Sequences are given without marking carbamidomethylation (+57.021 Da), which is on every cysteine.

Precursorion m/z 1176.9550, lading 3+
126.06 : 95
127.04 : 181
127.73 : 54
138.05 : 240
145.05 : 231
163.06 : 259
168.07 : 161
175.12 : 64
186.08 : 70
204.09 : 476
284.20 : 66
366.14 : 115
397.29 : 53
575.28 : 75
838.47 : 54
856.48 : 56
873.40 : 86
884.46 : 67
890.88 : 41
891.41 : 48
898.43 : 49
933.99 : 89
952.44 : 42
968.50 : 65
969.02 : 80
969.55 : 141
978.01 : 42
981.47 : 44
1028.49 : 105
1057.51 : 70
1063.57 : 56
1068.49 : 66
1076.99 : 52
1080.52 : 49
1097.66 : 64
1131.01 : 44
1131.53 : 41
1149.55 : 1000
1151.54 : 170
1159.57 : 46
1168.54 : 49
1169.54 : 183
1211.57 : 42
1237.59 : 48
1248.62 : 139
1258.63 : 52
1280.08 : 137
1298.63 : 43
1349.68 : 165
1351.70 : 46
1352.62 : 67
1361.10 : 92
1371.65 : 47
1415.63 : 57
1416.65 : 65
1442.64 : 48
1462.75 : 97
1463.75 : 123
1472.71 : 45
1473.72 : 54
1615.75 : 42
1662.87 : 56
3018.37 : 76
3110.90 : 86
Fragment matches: 175.12 (y1), 981.47 (y9), 1149.55 (y11), 575.28 (y11^2), 1248.62 (y12), 1349.68 (y13), 1462.75 (y14), 1662.87 (y16), 284.20 (b3), 397.29 (b4), 856.48 (b9), 969.55 (b10), 1097.66 (b11), 884.46 (b17^2), 933.99 (b18^2), 1131.53 (y11-H2O), 1159.57 (y22-NH3^2), 838.47 (b9-H2O), 968.50 (b19-H2O^2), 1463.75 (y14 13C)
Candidate peptides:
1) AVLITDGSVLKPDSDQQVSILTVPAEESGSFAVR, 90%
Mods: none | Chemical formula: C154H254N40O54 | Intensity explained: 38% | From protein: Rab proteins geranylgeranyltransferase component A 1 (Chm, Q9QXG2) | Species: Mus musculus | Observed mass: 3527.843 Da | Order taken from the database: A1-L3, T5-V9, P12-Q17, S19-I20, P24-A25, E26-V33

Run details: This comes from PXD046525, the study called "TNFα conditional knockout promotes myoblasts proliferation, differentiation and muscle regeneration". Taxon: Mus musculus. The study asks how loss of TNFα in muscle affects myoblast differentiation and which proteins in the TNFα pathway change. Primary myoblasts from floxed control and TNFα conditional knockout mice were differentiated for 2 days, and their nuclear and cytoplasmic proteins were profiled separately. Recorded for this sample: material: primary myoblasts; genotype: floxed control (Tnf flox); time: 2 days differentiation; extract: cytoplasmic protein fraction. Enzymatic digestion was performed using trypsin. Acquired on Orbitrap Exploris 480 with HCD.